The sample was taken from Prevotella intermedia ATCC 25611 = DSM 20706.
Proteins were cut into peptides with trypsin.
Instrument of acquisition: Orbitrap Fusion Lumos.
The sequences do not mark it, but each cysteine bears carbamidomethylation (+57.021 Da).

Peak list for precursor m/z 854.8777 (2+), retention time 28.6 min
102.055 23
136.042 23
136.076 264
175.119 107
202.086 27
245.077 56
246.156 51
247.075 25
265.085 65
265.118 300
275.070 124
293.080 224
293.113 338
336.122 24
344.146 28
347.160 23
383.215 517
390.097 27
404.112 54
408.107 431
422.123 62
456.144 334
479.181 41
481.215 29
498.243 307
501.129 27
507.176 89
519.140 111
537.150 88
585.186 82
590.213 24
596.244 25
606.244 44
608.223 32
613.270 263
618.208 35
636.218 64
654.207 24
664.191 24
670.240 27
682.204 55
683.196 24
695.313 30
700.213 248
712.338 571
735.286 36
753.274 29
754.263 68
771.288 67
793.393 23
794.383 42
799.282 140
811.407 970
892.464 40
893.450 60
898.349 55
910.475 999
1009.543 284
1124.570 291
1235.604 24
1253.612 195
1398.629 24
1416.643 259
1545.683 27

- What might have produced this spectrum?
  YEM(diox)EDVVVVDDHAR 90%

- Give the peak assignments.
  y1 = 175.119 | y2 = 246.156 | y3 = 383.215 | y4 = 498.243 | y5 = 613.270 | y6 = 712.338 | y7 = 811.407 | y8 = 910.475 | y9 = 1009.543 | y10 = 1124.570 | y11 = 1253.612 | y12 = 1416.643 | y13 = 1545.683 | b2 = 293.113 | b3 = 456.144 | b4 = 585.186 | b5 = 700.213 | b6 = 799.282 | b7 = 898.349 | y4-NH3 = 481.215 | y5-NH3 = 596.244 | y6-NH3 = 695.313 | y7-H2O = 793.393 | y7-NH3 = 794.383 | y8-H2O = 892.464 | y8-NH3 = 893.450 | y11-H2O = 1235.604 | y12-H2O = 1398.629 | b5-H2O = 682.204 | a2 = 265.118 | a6 = 771.288 | internal ED = 245.077 | internal EM(diox)-CO = 265.085 | internal EM(diox)-H2O = 275.070 | internal EM(diox) = 293.080 | internal EDV = 344.146 | internal M(diox)ED-H2O = 390.097 | internal EM(diox)E-H2O = 404.112 | internal M(diox)ED = 408.107 | internal EM(diox)E = 422.123 | internal M(diox)EDV = 507.176 | internal EM(diox)ED = 537.150 | imm. E = 102.055 | imm. Y = 136.076

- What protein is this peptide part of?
  succinate dehydrogenase (sdhA, A0A0S3UKA6), residues 191 to 204.

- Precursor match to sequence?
  With a calculated m/z of 854.8778, the error comes to -0.1 ppm.

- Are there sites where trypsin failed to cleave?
  No site was missed.